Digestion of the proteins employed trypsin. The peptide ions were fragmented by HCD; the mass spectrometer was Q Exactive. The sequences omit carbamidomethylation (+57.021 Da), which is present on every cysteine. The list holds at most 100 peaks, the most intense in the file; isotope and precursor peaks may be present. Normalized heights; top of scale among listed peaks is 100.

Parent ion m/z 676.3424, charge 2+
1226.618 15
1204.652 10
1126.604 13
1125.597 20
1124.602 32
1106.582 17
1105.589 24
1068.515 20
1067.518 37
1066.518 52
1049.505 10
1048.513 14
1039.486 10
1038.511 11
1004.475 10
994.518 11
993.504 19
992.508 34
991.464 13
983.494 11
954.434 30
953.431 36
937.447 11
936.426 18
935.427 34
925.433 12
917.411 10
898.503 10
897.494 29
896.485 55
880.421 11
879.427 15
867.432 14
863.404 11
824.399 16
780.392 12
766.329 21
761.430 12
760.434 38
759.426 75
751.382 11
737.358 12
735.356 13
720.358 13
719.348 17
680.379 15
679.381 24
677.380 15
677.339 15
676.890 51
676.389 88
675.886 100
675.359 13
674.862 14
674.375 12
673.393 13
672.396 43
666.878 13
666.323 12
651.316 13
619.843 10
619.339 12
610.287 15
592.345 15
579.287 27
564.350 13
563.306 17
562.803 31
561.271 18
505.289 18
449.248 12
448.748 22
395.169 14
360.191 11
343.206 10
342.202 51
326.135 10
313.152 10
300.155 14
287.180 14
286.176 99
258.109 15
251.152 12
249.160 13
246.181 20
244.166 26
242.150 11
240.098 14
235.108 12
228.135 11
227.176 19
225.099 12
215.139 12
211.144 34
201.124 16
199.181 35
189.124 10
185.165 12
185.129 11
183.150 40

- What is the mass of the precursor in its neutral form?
  1350.670 Da, obtained as 2 × (m/z − 1.00728).

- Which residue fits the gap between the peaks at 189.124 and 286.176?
  The residue mass of proline (P) is 97.053, which matches the gap of 97.052.

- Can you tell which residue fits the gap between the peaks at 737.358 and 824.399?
  A residue mass of 87.032, that of serine (S), matches the observed gap of 87.041.

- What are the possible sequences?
  1) EHQLASASELPLG (secure)

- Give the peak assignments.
  189.12 y2
286.18 y3
287.18 y3 isotope
395.17 b3
579.29 b5
666.32 b6
719.35 b7-H2O
720.36 b7-H2O isotope
737.36 b7
824.40 b8
925.43 a9
935.43 b9-H2O
936.43 b9-H2O isotope
953.43 b9
954.43 b9 isotope
1048.51 b10-H2O
1066.52 b10
1067.52 b10 isotope
1068.52 b10 2nd isotope

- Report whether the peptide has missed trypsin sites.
  Zero missed sites.

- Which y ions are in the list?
  y2 and y3.

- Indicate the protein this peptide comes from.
  Protein ZNRD2 (ZNRD2, O60232), residues 98 to 110.